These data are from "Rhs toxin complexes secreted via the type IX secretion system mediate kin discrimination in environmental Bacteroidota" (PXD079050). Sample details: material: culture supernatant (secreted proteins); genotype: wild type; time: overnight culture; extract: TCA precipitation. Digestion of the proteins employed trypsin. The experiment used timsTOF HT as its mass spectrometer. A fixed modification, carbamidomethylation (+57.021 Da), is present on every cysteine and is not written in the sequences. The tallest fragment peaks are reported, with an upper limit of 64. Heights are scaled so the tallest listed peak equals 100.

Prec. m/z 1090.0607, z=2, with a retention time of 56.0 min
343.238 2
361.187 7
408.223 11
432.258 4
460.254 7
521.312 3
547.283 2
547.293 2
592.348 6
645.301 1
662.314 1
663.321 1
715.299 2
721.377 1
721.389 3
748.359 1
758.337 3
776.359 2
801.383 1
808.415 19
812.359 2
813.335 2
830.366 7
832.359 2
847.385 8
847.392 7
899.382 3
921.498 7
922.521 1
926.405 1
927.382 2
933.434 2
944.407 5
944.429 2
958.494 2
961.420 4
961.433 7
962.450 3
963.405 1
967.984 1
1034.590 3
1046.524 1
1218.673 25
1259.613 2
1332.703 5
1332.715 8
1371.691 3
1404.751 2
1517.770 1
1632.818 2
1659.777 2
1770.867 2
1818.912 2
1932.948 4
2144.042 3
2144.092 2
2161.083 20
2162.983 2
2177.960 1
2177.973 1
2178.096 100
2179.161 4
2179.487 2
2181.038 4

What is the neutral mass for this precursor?
Applying (m/z − 1.00728) × 2 yields 2178.107 Da.

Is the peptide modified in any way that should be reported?
Nope.

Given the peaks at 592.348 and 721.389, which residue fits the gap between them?
The spacing of 129.041 matches glutamate (E), whose residue mass is 129.043.

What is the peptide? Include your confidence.
VFNVSDNANPSLISEAIFNK - 0.99

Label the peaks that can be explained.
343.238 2 unknown
361.187 7 b3
408.223 11 y3
432.258 4 a4
460.254 7 b4
521.312 3 y4
547.283 2 b5
547.293 2 unknown
592.348 6 y5
645.301 1 unknown
662.314 1 b6
663.321 1 unknown
715.299 2 unknown
721.377 1 unknown
721.389 3 y6
748.359 1 a7
758.337 3 b7-H2O
776.359 2 b7
801.383 1 unknown
808.415 19 y7
812.359 2 unknown
813.335 2 unknown
830.366 7 b8-NH3
832.359 2 unknown
847.385 8 unknown
847.392 7 b8
899.382 3 unknown
921.498 7 y8
922.521 1 unknown
926.405 1 unknown
927.382 2 unknown
933.434 2 a9
944.407 5 b9-NH3
944.429 2 unknown
958.494 2 unknown
961.420 4 unknown
961.433 7 b9
962.450 3 unknown
963.405 1 unknown
967.984 1 unknown
1034.590 3 y9
1046.524 1 unknown
1218.673 25 y11
1259.613 2 unknown
1332.703 5 unknown
1332.715 8 y12
1371.691 3 b13
1404.751 2 unknown
1517.770 1 y14
1632.818 2 y15
1659.777 2 unknown
1770.867 2 unknown
1818.912 2 y17
1932.948 4 y18
2144.042 3 unknown
2144.092 2 unknown
2161.083 20 unknown
2162.983 2 unknown
2177.960 1 unknown
2177.973 1 unknown
2178.096 100 unknown
2179.161 4 unknown
2179.487 2 unknown
2181.038 4 unknown